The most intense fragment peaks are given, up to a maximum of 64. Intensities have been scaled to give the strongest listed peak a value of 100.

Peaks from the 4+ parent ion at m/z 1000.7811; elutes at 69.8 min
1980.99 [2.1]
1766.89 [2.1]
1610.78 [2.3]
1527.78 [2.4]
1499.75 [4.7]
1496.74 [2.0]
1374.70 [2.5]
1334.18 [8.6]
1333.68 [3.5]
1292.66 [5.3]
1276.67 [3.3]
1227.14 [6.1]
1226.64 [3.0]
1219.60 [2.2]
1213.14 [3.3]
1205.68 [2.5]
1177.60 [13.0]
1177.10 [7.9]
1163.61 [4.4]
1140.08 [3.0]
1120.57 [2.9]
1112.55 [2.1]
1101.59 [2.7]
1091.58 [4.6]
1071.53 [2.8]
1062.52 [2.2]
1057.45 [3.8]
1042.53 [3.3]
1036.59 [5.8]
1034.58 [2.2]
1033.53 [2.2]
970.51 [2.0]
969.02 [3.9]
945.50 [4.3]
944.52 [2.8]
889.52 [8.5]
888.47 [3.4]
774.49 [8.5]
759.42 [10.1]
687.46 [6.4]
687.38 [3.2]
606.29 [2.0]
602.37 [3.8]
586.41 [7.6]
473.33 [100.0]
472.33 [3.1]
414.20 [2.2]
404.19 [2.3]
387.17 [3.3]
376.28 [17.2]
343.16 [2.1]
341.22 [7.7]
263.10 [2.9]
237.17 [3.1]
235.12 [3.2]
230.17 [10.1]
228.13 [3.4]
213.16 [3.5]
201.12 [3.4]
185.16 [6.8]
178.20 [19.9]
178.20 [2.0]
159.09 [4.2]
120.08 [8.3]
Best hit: LVQFQAPHLEEPHLGLESGVGGGVVDLNAFDSTLPK(+229.16)
ID confidence: probable, 90%
Close rivals: none close
Modified residues: a TMT 6/10/11-plex tag on K36
Chemical formula: C178[13C]4H284N45[15N]O55
Theoretical neutral mass: 3999.0945 Da
Intensity explained: 70%
Backbone bonds with an ion: 16 of 35
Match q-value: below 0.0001
From protein: Oxaloacetate tautomerase Fahd2a, mitochondrial (Fahd2a, Q3TC72)
Protein positions: 29-64
Protein's organism: Mus musculus
Precursor neutral mass: 3999.095 Da
Matched peaks:
1980.99 [2.1] <?>
1766.89 [2.1] <?>
1610.78 [2.3] <?>
1527.78 [2.4] <?>
1499.75 [4.7] <?>
1496.74 [2.0] <?>
1374.70 [2.5] <?>
1334.18 [8.6] <b26²⁺ 13C>
1333.68 [3.5] <b26²⁺>
1292.66 [5.3] <b11>
1276.67 [3.3] <?>
1227.14 [6.1] <b24²⁺ 13C>
1226.64 [3.0] <b24²⁺>
1219.60 [2.2] <?>
1213.14 [3.3] <?>
1205.68 [2.5] <?>
1177.60 [13.0] <b23²⁺ 13C>
1177.10 [7.9] <b23²⁺>
1163.61 [4.4] <b10>
1140.08 [3.0] <b22-NH3²⁺>
1120.57 [2.9] <?>
1112.55 [2.1] <?>
1101.59 [2.7] <?>
1091.58 [4.6] <?>
1071.53 [2.8] <?>
1062.52 [2.2] <?>
1057.45 [3.8] <?>
1042.53 [3.3] <?>
1036.59 [5.8] <y7>
1034.58 [2.2] <b9>
1033.53 [2.2] <b19-NH3²⁺>
970.51 [2.0] <?>
969.02 [3.9] <?>
945.50 [4.3] <?>
944.52 [2.8] <?>
889.52 [8.5] <y6>
888.47 [3.4] <?>
774.49 [8.5] <y5>
759.42 [10.1] <?>
687.46 [6.4] <y4>
687.38 [3.2] <b6>
606.29 [2.0] <internal PHLEE>
602.37 [3.8] <?>
586.41 [7.6] <y3>
473.33 [100.0] <y2>
472.33 [3.1] <?>
414.20 [2.2] <internal DLNA>
404.19 [2.3] <internal QFQ>
387.17 [3.3] <?>
376.28 [17.2] <y1>
343.16 [2.1] <internal DLN>
341.22 [7.7] <b3>
263.10 [2.9] <internal FD>
237.17 [3.1] <y2²⁺>
235.12 [3.2] <internal PH>
230.17 [10.1] <whole tag>
228.13 [3.4] <internal VQ>
213.16 [3.5] <b2>
201.12 [3.4] <?>
185.16 [6.8] <a2>
178.20 [19.9] <?>
178.20 [2.0] <?>
159.09 [4.2] <?>
120.08 [8.3] <imm. F>

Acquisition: The specimen is from Mus musculus. Digestion of the proteins employed trypsin. Which instrument and fragmentation? Orbitrap Fusion Lumos and HCD.